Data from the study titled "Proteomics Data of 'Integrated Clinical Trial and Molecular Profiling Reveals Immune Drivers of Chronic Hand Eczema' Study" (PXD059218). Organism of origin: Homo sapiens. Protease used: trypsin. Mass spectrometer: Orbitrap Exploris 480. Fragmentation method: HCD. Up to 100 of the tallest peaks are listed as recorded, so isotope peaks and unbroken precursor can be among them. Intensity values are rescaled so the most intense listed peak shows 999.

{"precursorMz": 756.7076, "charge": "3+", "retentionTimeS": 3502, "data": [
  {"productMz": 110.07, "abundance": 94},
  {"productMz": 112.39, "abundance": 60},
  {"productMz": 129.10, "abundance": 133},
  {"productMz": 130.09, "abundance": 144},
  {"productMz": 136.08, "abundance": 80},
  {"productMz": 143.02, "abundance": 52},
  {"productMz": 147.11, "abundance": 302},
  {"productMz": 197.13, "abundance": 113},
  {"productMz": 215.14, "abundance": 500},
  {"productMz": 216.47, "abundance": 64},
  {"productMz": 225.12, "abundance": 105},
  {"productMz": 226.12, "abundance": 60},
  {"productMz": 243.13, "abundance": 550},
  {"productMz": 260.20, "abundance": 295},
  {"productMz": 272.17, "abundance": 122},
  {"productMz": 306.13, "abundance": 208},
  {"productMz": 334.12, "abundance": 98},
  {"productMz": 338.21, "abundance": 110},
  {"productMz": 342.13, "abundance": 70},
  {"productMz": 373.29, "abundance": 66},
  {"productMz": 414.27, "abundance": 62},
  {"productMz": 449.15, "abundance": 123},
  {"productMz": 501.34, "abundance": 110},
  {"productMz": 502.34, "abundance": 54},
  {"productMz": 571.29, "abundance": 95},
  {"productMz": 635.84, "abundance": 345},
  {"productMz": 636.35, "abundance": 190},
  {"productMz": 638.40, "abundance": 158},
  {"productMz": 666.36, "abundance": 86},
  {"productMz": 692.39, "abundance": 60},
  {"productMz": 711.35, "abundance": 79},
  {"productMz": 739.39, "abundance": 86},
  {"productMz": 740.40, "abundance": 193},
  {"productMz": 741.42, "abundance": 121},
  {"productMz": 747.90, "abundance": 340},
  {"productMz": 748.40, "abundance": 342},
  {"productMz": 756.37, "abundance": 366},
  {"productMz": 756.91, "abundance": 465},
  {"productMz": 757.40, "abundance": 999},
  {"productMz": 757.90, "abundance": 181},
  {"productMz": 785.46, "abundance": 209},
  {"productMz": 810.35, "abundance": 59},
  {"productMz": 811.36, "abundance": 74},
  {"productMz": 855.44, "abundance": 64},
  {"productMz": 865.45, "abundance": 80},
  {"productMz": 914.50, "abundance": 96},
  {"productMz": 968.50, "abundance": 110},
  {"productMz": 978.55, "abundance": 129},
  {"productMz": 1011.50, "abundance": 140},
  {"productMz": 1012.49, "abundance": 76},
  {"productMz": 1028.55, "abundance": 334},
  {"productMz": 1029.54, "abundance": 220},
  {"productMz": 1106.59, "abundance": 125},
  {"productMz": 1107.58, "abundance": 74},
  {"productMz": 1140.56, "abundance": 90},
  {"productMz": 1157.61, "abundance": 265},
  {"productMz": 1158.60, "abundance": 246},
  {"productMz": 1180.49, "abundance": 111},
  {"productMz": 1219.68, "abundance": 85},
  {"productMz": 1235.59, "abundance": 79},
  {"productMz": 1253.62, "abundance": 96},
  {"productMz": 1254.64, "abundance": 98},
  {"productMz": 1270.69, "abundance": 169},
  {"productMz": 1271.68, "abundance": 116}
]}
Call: M[+15.9949]WDLSSNQAIQIAQHDAPVK
Certainty: 90%
Formula: C98H154N28O32S
Calculated monoisotopic mass: 2267.1005 Da
Matched intensity: 15%
Bonds covered: 9 of 19
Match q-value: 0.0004
From protein: mRNA export factor RAE1 (RAE1, P78406)
Protein's organism: Homo sapiens
Observed mass: 2267.101 Da
What each peak is: H immonium = 110.07, y1-H2O = 129.10, y1-NH3 = 130.09, y1 = 147.11, a2 = 306.13, b2 = 334.12, y4 = 414.27, b3 = 449.15, y6 = 666.36, y8 = 865.45, y9 = 978.55, y10 = 1106.59, y11 = 1219.68
Probably mixed in: ELLENEFHQILK (2+, m/z 756.91): b2 = 243.13, y2 = 260.20, y4 = 501.34, y5 = 638.40, y8 = 1028.55, b10 = 1253.62, y10 = 1270.69